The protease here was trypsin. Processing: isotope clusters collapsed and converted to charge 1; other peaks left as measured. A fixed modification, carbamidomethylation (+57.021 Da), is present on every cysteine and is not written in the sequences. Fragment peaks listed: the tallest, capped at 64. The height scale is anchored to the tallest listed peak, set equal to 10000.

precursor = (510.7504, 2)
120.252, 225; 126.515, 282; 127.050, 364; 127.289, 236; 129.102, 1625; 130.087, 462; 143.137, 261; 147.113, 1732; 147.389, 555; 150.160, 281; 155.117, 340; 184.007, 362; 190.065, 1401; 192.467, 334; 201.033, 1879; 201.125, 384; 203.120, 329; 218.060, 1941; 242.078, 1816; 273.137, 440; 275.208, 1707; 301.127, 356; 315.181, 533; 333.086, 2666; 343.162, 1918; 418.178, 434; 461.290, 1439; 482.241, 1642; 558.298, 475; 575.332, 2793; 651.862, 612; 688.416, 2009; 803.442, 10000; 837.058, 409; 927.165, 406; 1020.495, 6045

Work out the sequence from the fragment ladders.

From precursor m/z 510.7504 and charge 2+, the neutral mass comes to 1019.486 Da.

y-ion ladder, read starting at the C-terminus, from H2O plus a proton (19.018):
y1 147.113: +128.095 = K
y2 275.208: +128.095 = K
y3 461.290: +186.082 = W
y4 575.332: +114.042 = N
y5 688.416: +113.084 = L/I
y6 803.442: +115.026 = D
How far from the last y ion to MH+? 217.05 = a gap consistent with C(+57.02) + G

b ions read from the N-terminal end; the starting point is a proton (1.007):
b2 218.060: +217.053 = a gap consistent with C(+57.02) + G
b3 333.086: +115.026 = D

Sequence with mass gaps: <gap 217.053>DLNWKK. L stands for leucine or isoleucine, which have the same mass.

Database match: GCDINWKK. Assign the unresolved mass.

217.053 = GC[+57.0215] (calculated 217.052)
Whole peptide: calculated 1019.486 Da, measured 1019.486.

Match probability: 99%
Explained peaks: {"129.102": "y1-H2O", "130.087": "y1-NH3", "147.113": "y1", "190.065": "a2", "218.060": "b2", "275.208": "y2", "315.181": "int(WK)", "333.086": "b3", "343.162": "int(DIN)", "461.290": "y3", "482.241": "y7²⁺", "575.332": "y4", "688.416": "y5", "803.442": "y6", "1020.495": "precursor"}